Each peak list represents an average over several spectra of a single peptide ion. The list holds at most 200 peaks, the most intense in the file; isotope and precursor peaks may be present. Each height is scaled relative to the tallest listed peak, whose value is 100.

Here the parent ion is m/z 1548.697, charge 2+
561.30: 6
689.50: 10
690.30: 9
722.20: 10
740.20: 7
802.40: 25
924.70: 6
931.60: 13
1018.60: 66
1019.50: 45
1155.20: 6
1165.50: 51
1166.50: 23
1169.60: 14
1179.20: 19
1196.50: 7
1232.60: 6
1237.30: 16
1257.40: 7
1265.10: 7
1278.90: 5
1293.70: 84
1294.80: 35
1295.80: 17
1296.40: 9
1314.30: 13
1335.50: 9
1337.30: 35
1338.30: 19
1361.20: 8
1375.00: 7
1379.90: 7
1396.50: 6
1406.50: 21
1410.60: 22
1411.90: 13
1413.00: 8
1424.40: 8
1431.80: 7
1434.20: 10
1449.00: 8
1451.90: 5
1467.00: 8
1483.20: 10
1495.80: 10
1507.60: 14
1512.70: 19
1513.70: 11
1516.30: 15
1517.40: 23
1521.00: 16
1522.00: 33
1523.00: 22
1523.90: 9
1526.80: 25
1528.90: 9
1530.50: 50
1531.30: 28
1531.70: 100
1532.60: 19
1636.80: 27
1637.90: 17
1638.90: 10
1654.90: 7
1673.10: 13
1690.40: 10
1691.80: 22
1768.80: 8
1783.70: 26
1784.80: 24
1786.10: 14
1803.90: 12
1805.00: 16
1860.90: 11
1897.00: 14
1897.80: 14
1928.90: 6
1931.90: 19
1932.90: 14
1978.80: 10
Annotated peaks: 561.30 is y5 | 689.50 is y6 | 722.20 is b7-H2O | 740.20 is b7 | 802.40 is y7 | 931.60 is y8 | 1018.60 is y9 | 1019.50 is y9 iso1 | 1165.50 is y10 | 1166.50 is y10 iso1 | 1179.20 is y21^2 | 1265.10 is y23^2 | 1293.70 is y12 | 1294.80 is y12 iso1 | 1337.30 is y25^2 | 1406.50 is y13 | 1410.60 is y26^2 | 1522.00 is y14 | 1523.00 is y14 iso1 | 1636.80 is y15 | 1637.90 is y15 iso1 | 1783.70 is y16 | 1784.80 is y16 iso1 | 1803.90 is b16 | 1805.00 is b16 iso1 | 1860.90 is b17 | 1897.00 is y17 | 1897.80 is y17 iso1 | 1931.90 is b18 | 1932.90 is b18 iso1
Sequences that fit:
  EFFGSGDPFSELFDDLGAFSELQNQGSR (0.99)
Modified residues: none
Molecular formula: C138H194N34O48
Calculated monoisotopic mass: 3095.3785 Da
Matched intensity: 51%
Bond coverage: 17 of 27

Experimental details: Origin (species): Rattus norvegicus. Which fragmentation method? CID. MS2 resolution: low (0.5 m/z tolerance).